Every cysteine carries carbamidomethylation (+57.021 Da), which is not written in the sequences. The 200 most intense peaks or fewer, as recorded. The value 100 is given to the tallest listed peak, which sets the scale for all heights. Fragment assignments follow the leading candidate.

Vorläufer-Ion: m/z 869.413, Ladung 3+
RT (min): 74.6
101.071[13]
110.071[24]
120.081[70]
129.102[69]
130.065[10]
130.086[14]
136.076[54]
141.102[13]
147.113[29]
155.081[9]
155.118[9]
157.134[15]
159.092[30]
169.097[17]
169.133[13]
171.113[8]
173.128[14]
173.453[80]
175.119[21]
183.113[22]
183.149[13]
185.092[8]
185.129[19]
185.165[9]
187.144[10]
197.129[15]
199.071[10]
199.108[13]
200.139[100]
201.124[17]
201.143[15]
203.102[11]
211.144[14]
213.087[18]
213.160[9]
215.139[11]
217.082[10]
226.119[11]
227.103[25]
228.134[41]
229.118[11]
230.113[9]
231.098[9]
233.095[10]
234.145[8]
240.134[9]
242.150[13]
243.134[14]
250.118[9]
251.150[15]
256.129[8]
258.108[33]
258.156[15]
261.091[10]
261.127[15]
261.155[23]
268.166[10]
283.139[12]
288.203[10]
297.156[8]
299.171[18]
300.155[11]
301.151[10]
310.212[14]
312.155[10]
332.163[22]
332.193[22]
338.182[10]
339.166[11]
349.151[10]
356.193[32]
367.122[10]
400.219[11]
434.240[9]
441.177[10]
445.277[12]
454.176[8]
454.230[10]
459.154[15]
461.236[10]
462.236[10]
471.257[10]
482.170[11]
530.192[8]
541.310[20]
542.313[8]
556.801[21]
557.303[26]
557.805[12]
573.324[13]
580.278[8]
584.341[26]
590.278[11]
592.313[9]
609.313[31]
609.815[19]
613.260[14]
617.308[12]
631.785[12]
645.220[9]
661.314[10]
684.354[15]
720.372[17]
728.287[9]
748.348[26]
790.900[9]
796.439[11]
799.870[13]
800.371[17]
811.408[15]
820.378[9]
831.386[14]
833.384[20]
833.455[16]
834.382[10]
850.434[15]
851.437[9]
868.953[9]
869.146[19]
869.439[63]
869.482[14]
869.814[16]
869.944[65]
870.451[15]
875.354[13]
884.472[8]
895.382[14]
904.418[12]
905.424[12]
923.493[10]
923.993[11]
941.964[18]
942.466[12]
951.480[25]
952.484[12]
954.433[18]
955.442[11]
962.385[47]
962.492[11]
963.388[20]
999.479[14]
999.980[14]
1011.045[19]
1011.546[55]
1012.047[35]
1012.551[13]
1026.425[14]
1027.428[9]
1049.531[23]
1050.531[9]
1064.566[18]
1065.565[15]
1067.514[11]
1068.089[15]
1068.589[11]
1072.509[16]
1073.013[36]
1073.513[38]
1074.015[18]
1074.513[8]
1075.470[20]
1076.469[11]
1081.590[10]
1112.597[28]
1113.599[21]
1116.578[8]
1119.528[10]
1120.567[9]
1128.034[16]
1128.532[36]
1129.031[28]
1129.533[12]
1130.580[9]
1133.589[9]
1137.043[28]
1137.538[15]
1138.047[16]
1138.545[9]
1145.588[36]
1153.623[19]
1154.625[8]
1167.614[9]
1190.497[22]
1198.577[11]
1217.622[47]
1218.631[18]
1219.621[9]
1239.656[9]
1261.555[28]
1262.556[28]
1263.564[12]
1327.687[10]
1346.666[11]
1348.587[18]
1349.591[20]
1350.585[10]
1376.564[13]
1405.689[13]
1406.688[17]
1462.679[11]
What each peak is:
- y1 +K, 147.113
- y2 +N, 261.155
- y3 +A, 332.193
- y4 +L, 445.277
- y5 +M(+15.99), 592.313
- y6 +Q, 720.372
- y7 +I, 833.455
- y8 +E, 962.492
- y9 +S, 1049.531
- y10 +A, 1120.567
- y11 +P, 1217.622
- y11++, 609.313
- y12 +E, 1346.666
- b2 +LA, 185.129
- b3 +N, 299.171
- y1-H2O, 129.102
- y1-NH3, 130.086
- y11-CH4SO, 1153.623
- a2, 157.134
- imm(Q), 101.071
- imm(Y), 136.076
- imm(W), 159.092
- y11++ 13C, 609.815
- y9 13C, 1050.531
- y11-CH4SO 13C, 1154.625
- y11 13C, 1218.631
Best match: LANYYYTGWQEPASEIQM(+15.99)LANK
How sure: 99%
Chemical formula: C118H172N28O37S
Intensity explained: 16%
Cleavages seen: 14 of 21
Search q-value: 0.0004
Source protein: Periplasmic monocarboxylate binding protein of TRAP transport system (SMUL_1915, A0AA86E018)
Neutral mass: 2605.217 Da
Order not fixed by the main ion series: L1-A2, Y4-Q10

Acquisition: Organisms in this study: Sulfurospirillum multivorans and Sulfurospirillum cavolei NBRC 109482. Experimental condition: material: cells; extract: crude extract, short SDS gel cleanup. The proteins were cleaved with trypsin. Instrument and fragmentation method: Orbitrap Fusion, HCD.